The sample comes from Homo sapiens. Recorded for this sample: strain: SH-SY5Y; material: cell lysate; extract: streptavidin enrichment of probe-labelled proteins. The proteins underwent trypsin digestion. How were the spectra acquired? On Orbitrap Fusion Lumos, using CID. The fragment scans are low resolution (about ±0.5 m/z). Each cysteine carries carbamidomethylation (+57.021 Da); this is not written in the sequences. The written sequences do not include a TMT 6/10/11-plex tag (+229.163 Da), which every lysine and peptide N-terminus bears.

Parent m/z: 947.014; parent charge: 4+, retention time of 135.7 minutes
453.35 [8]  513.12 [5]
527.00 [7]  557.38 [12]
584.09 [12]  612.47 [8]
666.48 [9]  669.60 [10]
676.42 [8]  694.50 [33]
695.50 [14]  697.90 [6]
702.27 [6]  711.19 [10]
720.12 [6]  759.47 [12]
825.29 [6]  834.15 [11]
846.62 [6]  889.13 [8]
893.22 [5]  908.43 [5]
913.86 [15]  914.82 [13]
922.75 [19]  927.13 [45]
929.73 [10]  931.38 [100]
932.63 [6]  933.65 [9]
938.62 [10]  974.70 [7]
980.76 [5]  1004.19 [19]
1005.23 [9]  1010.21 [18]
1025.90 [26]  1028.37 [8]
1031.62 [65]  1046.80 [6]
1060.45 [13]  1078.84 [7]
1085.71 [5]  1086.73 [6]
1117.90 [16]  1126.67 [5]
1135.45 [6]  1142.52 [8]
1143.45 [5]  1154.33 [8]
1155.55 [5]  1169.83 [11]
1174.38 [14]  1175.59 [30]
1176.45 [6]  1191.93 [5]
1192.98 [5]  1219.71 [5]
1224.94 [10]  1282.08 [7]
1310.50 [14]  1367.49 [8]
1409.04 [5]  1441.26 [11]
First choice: IITHPNFNGNTLDNDIM[+15.9949]LIKLSSPATLN[+0.9840]SR
Probability correct: 0.75
Also possible: other (0.25)
Precursor neutral mass: 3784.027 Da
Fragment ions: b6++ (453.35) | b7++ (527.00) | b3 (557.38) | b8++ (584.09) | b9++ (612.47) | a4 (666.48) | b10++ (669.60) | b4-H2O (676.42) | b4 (694.50) | b4 iso1 (695.50) | b11++ (720.12) | y7 (759.47) | b13++ (834.15) | y8 (846.62) | y14++ (889.13) | y9 (933.65) | y26+++ (1031.62) | y17++ (1060.45) | b17++ (1078.84) | y18++ (1117.90) | b18++ (1135.45) | y19++ (1174.38) | b28+++ (1175.59) | b19++ (1191.93) | y20++ (1224.94) | y21++ (1282.08) | y22++ (1310.50) | y23++ (1367.49)